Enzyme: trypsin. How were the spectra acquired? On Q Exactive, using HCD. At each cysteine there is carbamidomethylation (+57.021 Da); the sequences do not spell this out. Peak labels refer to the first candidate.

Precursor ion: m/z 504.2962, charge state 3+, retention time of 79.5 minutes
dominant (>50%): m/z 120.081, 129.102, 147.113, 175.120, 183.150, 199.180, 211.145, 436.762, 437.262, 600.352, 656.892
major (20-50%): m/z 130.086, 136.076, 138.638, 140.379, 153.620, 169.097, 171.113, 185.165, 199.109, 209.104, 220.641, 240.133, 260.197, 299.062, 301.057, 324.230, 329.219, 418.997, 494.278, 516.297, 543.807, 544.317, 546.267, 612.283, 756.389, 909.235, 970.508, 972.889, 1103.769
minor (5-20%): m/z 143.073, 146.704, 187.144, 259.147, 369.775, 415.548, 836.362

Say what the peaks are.
175.120  y1 +R
516.297  y4 +PLM
436.762  y7^2 +SIR
494.278  y8^2 +N[Deamidated]
543.807  y9^2 +V
600.352  y10^2 +I
656.892  y11^2 +I
199.109  b2 +TP
171.113  a2
324.230  internal PII
437.262  y7^2+i

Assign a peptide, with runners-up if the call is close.
TPIIVN[Deamidated]SIRPLMR
Estimated confidence: 98%